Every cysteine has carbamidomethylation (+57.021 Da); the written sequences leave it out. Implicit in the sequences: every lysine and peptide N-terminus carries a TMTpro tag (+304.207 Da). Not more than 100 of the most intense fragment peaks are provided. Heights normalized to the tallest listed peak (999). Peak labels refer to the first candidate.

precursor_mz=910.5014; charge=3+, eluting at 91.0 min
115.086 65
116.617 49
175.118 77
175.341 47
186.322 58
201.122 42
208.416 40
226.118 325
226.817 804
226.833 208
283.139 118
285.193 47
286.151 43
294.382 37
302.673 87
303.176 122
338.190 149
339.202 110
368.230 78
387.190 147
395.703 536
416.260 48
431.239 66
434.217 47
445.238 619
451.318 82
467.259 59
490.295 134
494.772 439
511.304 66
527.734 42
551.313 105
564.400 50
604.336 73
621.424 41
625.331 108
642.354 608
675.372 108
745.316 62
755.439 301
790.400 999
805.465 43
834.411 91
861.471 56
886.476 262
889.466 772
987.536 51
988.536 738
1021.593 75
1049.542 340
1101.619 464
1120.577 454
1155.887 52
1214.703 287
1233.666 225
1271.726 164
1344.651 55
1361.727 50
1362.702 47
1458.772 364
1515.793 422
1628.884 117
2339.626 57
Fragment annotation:
790.400 → b(5)
889.466 → b(6)
988.536 → b(7)
642.354 → y(5)
1101.619 → b(8)
1120.577 → y(9)
1515.793 → y(13)
1458.772 → y(12)
1049.542 → y(8)
226.118 → internal-PQ
755.439 → y(6)
1214.703 → b(9)
886.476 → y(7)
1233.666 → y(10)
1271.726 → b(10)
490.295 → b(2)
303.176 → y(2)
283.139 → internal-GPQ
1628.884 → y(14)
339.202 → internal-PQI
625.331 → y(5)-NH3
675.372 → b(4)
175.118 → y(1)
604.336 → b(3)
861.471 → a(6)
1361.727 → y(11)
416.260 → y(3)
286.151 → y(2)-NH3
Match: GQNADVVLLGPQIAYMLPEIQR - 99%
PTMs: only the fixed ones | Molecular formula: C116[13C]7H202N30[15N]2O35S | Calculated monoisotopic mass: 2728.4907 Da | Mass error: -3.0 ppm | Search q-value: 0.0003

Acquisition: Proteolysis was carried out with trypsin. The peptides were measured on Orbitrap Fusion Lumos.